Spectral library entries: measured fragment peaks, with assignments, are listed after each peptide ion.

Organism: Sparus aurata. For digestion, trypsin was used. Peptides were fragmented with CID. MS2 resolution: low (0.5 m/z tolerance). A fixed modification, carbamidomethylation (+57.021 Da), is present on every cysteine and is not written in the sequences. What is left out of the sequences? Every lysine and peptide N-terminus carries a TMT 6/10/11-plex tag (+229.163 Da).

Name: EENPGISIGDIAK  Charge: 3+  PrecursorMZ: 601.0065
230.24  0.018 / 338.33  0.014 / 376.25  0.322 (y1) / 377.27  0.026 (y1 13C) / 429.51  0.013 /
447.27  0.393 (y2) / 448.44  0.035 (y2 13C) / 472.37  0.017 / 489.49  0.012 / 500.02  0.027 /
526.02  0.051 / 526.73  0.048 / 535.32  0.174 (b8²⁺) / 560.59  0.013 / 563.79  0.036 (b9²⁺) /
570.92  0.041 / 571.68  0.030 / 588.35  0.046 / 589.46  0.030 / 590.15  0.015 /
591.40  0.014 / 595.26  0.024 (p-H2O³⁺) / 621.49  0.053 (b10²⁺) / 663.59  0.018 / 664.36  0.015 /
675.50  0.012 / 677.31  0.082 / 677.96  1.000 (b11²⁺) / 679.26  0.022 / 713.27  0.713 (b12²⁺) /
713.90  0.260 / 714.59  0.038 (y5-H2O) / 731.61  0.019 / 732.55  0.053 (y5) / 733.48  0.012 (y5 13C) /
860.56  0.019 / 869.36  0.048 (b6) / 870.46  0.013 (b6 13C) / 1047.74  0.012 / 1241.70  0.018
Est. probability: 99%

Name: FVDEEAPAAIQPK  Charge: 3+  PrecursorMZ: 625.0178
230.16  0.092 / 301.25  0.045 (y3²⁺) / 315.31  0.031 / 343.30  0.170 / 376.43  0.109 (y1) /
442.35  0.135 / 443.39  0.033 / 473.29  0.626 (y2) / 477.32  0.131 (y7²⁺) / 481.30  0.046 /
543.38  0.043 / 544.62  0.048 / 545.95  0.044 / 574.55  0.046 / 580.19  0.360 (b9²⁺) /
590.48  0.407 / 591.56  0.102 / 601.43  0.122 (y3) / 602.39  0.065 / 615.45  0.079 /
616.13  0.038 / 618.88  0.038 / 636.75  1.000 (b10²⁺) / 640.24  0.076 / 658.41  0.425 /
659.55  0.087 / 699.90  0.091 / 700.84  0.196 (b11²⁺) / 705.56  0.042 / 771.51  0.046 /
806.41  0.146 / 807.56  0.053 / 905.64  0.150 / 906.56  0.057 / 920.45  0.117 (b6) /
1018.67  0.038 / 1090.72  0.127 / 1091.73  0.089 / 1092.70  0.038 / 1159.48  0.070 (b9)
Est. probability: 99%